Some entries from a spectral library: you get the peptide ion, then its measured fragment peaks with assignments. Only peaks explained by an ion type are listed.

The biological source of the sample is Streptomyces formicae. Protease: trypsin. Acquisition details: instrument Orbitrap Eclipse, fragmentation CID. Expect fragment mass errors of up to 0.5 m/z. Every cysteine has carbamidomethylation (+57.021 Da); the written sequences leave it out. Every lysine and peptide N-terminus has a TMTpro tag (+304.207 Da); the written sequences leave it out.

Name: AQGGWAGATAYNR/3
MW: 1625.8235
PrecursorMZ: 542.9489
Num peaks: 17
289.15 7 y2
434.23 42 y3-18
438.28 100 b6(2+)
452.20 44 y3
453.24 12 y3 iso1
466.74 40 b7(2+)
502.25 50 b8(2+)
523.21 28 y4
537.11 30 precursor-18(3+)
579.27 71 b10-18(2+)
618.30 16 b4
624.29 33 y5
695.30 11 y6
752.36 45 y7
753.20 9 y7 iso1
804.45 15 b5
823.48 11 y8
How sure: very high, 99%

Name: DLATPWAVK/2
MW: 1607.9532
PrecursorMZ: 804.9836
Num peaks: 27
420.25 28 b1
451.35 44 y1
533.34 14 b2
550.44 20 y2
551.32 4 y2 iso1
604.36 31 b3
605.40 3 b3 iso1
621.51 19 y3
622.44 2 y3 iso1
677.41 3 a4
687.40 14 b4-18
705.42 83 b4
706.30 4 b4 iso1
795.99 27 precursor-18(2+)
904.58 100 y5
905.52 18 y5 iso1
988.58 17 b6
989.43 3 b6 iso1
1005.61 26 y6
1006.54 3 y6 iso1
1059.61 24 b7
1060.52 5 b7 iso1
1076.61 15 y7
1158.67 45 b8
1159.59 8 b8 iso1
1189.75 29 y8
1190.91 3 y8 iso1
How sure: very high, 99%

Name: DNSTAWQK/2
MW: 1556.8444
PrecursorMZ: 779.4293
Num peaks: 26
420.21 57 b1
451.30 64 y1
452.25 5 y1 iso1
534.26 14 b2
561.39 8 y2-18
562.33 18 y2-17
579.37 61 y2
593.20 5 a3
621.19 14 b3
704.30 12 b4-18
722.54 17 b4
748.44 7 y3-17
765.38 66 y3
770.36 45 precursor-18(2+)
793.35 63 b5
836.50 31 y4
937.54 28 y5
951.46 13 a6
979.41 58 b6
980.46 9 b6 iso1
1024.47 18 y6
1107.56 77 b7
1108.53 17 b7 iso1
1121.50 8 y7-17
1138.60 100 y7
1139.55 19 y7 iso1
How sure: very high, 99%

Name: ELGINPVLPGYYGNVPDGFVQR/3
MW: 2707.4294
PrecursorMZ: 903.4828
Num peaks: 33
402.10 4 y3
434.18 3 b1
464.72 9 b6(2+)
514.25 19 b7(2+)
570.90 23 b8(2+)
604.34 6 b3
717.42 10 b4
729.45 7 b11(2+)
784.82 56 y14(2+)
810.94 3 b12(2+)
818.41 84 y7
819.36 31 y7 iso1
830.53 5 b13-18(2+)
831.56 27 b5
841.47 12 y15(2+)
917.57 6 y8
939.53 5 y17(2+)
945.96 92 b15(2+)
996.39 2 y18(2+)
1027.56 8 b7
1028.64 4 b7 iso1
1031.48 6 y9
1088.50 8 y10
1089.44 7 y10 iso1
1140.66 100 b8
1154.10 4 b19(2+)
1203.61 2 b20(2+)
1251.67 15 y11
1252.66 8 y11 iso1
1267.54 2 b21(2+)
1457.83 3 b11
1551.73 4 y14-17
1568.68 29 y14
How sure: very high, 99%